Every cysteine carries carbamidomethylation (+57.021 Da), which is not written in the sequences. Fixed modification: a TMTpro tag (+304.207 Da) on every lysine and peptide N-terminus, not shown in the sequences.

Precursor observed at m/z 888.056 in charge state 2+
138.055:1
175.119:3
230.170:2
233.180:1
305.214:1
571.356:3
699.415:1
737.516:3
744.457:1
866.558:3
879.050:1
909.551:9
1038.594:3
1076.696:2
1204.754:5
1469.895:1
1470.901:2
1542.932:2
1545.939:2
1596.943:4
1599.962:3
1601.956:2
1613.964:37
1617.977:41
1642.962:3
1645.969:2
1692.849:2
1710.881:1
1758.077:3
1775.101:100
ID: KEPIQPSVLR
Reliability: confident, 99%
Mods: only the fixed ones; Chemical formula: C68[13C]14H141N17[15N]4O21; Theoretical neutral mass: 1774.0962 Da; Share of listed intensity explained: 56%; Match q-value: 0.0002; Protein's organism: Rattus norvegicus; Neutral mass: 1774.097 Da; Residues the ladder does not order: P3-I4, P6-V8
Peak annotations:
138.055:1 [unassigned]
175.119:3 [y1]
230.170:2 [unassigned]
233.180:1 [unassigned]
305.214:1 [whole tag]
571.356:3 [y5]
699.415:1 [y6]
737.516:3 [b1]
744.457:1 [b8(2+)]
866.558:3 [b2]
879.050:1 [parent-H2O(2+)]
909.551:9 [y8]
1038.594:3 [y9]
1076.696:2 [b4]
1204.754:5 [b5]
1469.895:1 [b8-H2O]
1470.901:2 [b8-H2O iso1]
1542.932:2 [unassigned]
1545.939:2 [unassigned]
1596.943:4 [unassigned]
1599.962:3 [unassigned]
1601.956:2 [unassigned]
1613.964:37 [unassigned]
1617.977:41 [unassigned]
1642.962:3 [unassigned]
1645.969:2 [unassigned]
1692.849:2 [unassigned]
1710.881:1 [unassigned]
1758.077:3 [unassigned]
1775.101:100 [parent]

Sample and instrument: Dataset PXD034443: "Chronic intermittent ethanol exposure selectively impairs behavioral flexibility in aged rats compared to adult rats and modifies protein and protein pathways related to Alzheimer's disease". This sample is of Rattus norvegicus origin. Recorded for this sample: material: hippocampus; time: aged (70 weeks old at start); tmt mix: ethanol gavage and water gavage rats; fraction: 10. The digesting enzyme was trypsin. Instrument = Q Exactive HF.